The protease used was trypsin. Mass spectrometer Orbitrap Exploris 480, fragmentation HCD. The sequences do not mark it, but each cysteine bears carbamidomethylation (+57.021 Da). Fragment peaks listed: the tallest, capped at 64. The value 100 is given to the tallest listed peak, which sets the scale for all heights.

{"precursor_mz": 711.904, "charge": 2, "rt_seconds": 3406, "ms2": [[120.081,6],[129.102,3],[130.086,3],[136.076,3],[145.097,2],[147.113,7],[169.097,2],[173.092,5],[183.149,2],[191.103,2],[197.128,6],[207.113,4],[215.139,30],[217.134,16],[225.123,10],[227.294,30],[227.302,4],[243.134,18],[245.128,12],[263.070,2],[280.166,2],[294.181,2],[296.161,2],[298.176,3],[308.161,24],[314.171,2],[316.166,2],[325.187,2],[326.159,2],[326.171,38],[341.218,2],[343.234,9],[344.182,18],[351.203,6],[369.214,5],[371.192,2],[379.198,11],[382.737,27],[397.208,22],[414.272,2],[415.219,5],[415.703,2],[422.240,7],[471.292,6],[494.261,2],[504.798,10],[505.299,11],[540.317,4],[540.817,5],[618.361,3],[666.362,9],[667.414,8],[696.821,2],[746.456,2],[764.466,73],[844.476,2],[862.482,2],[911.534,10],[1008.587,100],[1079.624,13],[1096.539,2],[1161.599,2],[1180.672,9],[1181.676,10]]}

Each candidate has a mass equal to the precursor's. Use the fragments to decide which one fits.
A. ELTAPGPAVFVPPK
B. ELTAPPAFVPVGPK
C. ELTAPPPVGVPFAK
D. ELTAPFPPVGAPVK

Answer D: ELTAPFPPVGAPVK. The counts of b and y ions that match are 11 for A, 10 for B, 12 for C and 16 for D.

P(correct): 99%
Matched peaks:
y1 +K	147.11
y3 +PV	343.23
y4 +A	414.27
y5 +G	471.29
y7 +PV	667.41
y8 +P	764.47
y8++	382.74
y9 +F	911.53
y10 +P	1008.59
y10++	504.80
y11 +A	1079.62
y11++	540.32
y12 +T	1180.67
b2 +EL	243.13
b3 +T	344.18
b4 +A	415.22
y1-H2O	129.10
y1-NH3	130.09
b2-H2O	225.12
b3-H2O	326.17
b4-H2O	397.21
b5-H2O	494.26
a2	215.14
internal TA-CO	145.10
internal AP	169.10
internal TA	173.09
internal PV	197.13
internal PF-CO	217.13
internal PF	245.13
internal PPV	294.18
internal APF	316.17
internal PVGA	325.19
internal PPVG	351.20
internal PPVGA	422.24
imm. F	120.08
y10++ isotope	505.30
y11++ isotope	540.82
y12 isotope	1181.68